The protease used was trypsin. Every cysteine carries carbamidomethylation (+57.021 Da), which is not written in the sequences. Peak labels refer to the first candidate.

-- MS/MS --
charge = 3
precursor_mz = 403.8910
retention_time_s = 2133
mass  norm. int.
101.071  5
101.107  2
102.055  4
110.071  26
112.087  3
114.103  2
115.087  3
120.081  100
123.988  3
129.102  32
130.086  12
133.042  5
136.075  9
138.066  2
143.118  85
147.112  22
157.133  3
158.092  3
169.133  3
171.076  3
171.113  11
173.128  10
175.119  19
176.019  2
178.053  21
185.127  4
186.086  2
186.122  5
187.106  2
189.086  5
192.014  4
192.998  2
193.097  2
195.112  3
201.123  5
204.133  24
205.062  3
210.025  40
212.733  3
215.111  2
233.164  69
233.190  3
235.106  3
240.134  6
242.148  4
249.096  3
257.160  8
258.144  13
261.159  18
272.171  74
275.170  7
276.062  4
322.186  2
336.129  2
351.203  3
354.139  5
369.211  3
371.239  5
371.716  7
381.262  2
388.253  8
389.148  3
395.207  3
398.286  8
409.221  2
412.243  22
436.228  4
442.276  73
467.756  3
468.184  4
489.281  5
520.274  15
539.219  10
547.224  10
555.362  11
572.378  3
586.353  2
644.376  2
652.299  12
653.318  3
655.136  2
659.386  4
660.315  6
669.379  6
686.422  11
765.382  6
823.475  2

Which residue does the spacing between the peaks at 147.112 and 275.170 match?
Between the peaks lies a gap of 128.058, matching glutamine (Q), for which the residue mass is 128.059.

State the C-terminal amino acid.
That is lysine (K).

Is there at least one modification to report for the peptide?
No modifications to list.

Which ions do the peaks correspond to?
- Q immonium, 101.071
- K immonium, 101.107
- E immonium, 102.055
- H immonium, 110.071
- y1-H2O, 129.102
- y1-NH3, 130.086
- a2, 143.118
- y1, 147.112
- b2, 171.113
- b3-H2O, 240.134
- y2-H2O, 257.160
- b3, 258.144
- y2, 275.170
- int SEH-H2O, 336.129
- int SEH, 354.139
- y3, 388.253
- y7²⁺, 412.243
- int HNAL, 436.228
- y8-H2O²⁺, 467.756
- int SEHN, 468.184
- y9²⁺, 520.274
- y5, 572.378
- y6, 686.422
- y7, 823.475

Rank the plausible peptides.
GLSEHNALLQK
Posterior probability: 0.99

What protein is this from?
Voltage-dependent N-type calcium channel subunit alpha-1B (Cacna1b, O55017, Mus musculus), residues 2219 to 2229; number of other genes with the same peptide: 2.

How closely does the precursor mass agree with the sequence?
m/z (calc) = 403.8911; error = -0.1 ppm.

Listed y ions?
y1, y2, y3, y5, y6, y7 and y9.

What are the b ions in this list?
b2 and b3.